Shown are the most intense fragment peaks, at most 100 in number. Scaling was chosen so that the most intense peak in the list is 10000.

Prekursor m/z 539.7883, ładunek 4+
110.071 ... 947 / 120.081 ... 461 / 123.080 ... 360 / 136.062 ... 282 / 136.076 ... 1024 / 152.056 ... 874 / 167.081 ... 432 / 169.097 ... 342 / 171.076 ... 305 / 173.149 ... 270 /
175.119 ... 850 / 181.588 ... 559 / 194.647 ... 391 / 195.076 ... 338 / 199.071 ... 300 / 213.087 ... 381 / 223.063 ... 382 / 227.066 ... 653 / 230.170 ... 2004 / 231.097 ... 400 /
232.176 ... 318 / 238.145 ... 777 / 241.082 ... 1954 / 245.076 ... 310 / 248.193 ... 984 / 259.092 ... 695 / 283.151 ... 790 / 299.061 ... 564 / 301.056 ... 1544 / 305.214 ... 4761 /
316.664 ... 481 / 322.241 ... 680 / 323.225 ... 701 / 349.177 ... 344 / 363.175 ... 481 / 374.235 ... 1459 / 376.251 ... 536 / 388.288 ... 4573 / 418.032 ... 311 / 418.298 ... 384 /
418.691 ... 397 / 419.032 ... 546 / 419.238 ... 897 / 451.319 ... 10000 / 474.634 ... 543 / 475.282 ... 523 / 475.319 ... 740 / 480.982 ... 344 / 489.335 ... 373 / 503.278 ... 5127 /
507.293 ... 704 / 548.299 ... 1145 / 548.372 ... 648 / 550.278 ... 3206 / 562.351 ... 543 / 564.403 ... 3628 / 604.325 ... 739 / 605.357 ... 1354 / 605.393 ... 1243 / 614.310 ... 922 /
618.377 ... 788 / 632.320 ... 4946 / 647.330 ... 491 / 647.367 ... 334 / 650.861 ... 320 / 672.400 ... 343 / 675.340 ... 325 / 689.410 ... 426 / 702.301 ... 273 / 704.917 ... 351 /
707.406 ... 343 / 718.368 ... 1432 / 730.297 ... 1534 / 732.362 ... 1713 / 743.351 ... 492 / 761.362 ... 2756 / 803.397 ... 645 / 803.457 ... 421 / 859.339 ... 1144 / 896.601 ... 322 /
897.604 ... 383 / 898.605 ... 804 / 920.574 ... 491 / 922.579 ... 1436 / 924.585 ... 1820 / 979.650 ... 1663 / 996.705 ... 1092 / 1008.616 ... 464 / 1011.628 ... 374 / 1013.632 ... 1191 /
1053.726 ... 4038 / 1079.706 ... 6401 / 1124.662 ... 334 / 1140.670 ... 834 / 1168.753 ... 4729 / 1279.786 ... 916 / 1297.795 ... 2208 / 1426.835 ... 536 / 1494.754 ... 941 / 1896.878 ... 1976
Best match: [TMTpro]-S[Phospho]EEEEDGK[TMTpro]LK[TMTpro] (0.99)
Modifications: a TMTpro tag on the N-terminus, phosphorylation on S1, a TMTpro tag on K8 and a TMTpro tag on K10
Formula: C71[13C]21H154N15[15N]6O34P
Matched intensity: 42%
Taxon: Mus musculus
Measured neutral mass: 2155.124 Da
Stretches of unproven order: S1-E3
Peak labels: cleaved tag (305.214); y1 (451.319); b2-H3PO4 (503.278); y2 (564.403); internal DGK[TMTpro] (605.357); b3-H3PO4 (632.320); a3 (702.301); y7-H2O++ (704.917); b3 (730.297); b4-H3PO4 (761.362); b4 (859.339); y3 (996.705); y4 (1053.726); y5 (1168.753); y6-H2O (1279.786); y6 (1297.795); y7 (1426.835); b8-H3PO4 (1494.754)

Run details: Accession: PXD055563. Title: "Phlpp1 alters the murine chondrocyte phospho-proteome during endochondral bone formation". Sample source (organism): Mus musculus. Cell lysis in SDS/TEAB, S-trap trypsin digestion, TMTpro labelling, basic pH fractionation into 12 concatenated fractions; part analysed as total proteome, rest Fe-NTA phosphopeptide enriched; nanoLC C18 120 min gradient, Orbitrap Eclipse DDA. Sample details: material: chondrocytes; extract: phosphopeptide enriched (Fe-NTA); fraction: 02. Enzyme: trypsin.